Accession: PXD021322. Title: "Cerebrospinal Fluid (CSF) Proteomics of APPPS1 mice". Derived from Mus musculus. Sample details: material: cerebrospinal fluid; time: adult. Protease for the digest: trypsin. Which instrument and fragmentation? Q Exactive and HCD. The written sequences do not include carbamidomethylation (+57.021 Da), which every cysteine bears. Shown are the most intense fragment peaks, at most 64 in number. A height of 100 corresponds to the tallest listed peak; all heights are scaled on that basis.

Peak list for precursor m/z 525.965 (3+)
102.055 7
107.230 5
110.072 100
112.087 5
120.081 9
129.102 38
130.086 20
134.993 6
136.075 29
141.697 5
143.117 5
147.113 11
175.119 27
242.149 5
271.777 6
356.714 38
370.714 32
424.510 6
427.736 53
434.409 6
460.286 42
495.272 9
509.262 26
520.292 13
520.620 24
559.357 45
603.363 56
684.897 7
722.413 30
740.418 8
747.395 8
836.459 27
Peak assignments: 175.119 y1 +R; 460.286 y4 +TAI; 559.357 y5 +V; 722.413 y6 +Y; 836.459 y7 +N; 603.363 b5; 740.418 b6 +H; 370.714 b6^2+; 427.736 b7^2+ +N; 509.262 b8^2+ +Y; 520.292 parent-NH3^3+; 110.072 H immonium; 112.087 R-NH3 immonium; 136.075 Y immonium
Potential peptides: {"RLYLGHNYVTAIR": 0.99}
Mods: none
Intensity explained: 69%
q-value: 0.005
Organism: Mus musculus
Order taken from the database: R1-G5, T10-I12